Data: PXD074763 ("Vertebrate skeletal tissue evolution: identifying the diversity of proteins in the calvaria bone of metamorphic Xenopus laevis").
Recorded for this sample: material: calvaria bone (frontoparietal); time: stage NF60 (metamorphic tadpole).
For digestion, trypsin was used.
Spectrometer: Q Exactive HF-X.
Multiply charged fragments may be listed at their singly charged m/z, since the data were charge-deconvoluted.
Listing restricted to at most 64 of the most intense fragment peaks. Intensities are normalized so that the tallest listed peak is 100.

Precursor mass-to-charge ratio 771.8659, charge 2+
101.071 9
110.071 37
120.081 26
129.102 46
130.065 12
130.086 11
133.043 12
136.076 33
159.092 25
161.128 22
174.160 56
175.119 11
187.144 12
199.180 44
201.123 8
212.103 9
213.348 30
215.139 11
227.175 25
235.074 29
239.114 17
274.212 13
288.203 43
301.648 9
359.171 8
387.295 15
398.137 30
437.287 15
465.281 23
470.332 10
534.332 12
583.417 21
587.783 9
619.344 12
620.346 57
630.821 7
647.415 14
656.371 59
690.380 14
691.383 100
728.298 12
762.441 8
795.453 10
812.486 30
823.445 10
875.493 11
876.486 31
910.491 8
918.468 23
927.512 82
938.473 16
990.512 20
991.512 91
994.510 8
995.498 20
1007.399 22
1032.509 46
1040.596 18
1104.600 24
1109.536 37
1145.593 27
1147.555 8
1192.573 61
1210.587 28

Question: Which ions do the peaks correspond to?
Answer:
  175.119 y1
  288.203 y2
  656.371 y6
  918.468 y8
  1032.509 y9
  1145.593 y10
  235.074 b2
  398.137 b3
  120.081 imm(F)
  136.076 imm(Y)

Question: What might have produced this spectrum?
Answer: M(+15.99)SYLNFDGPVDLR
Match probability: 99%

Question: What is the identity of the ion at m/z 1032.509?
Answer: m/z 1032.509 corresponds to y9, i.e. the last 9 residues (NFDGPVDLR), charge 1+.

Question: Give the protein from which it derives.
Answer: Vitamin K-dependent protein S (pros1.L, A0A8J0UCB6), residues 145 to 157.

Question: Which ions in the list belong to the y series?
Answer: y1, y2, y6, y8, y9 and y10.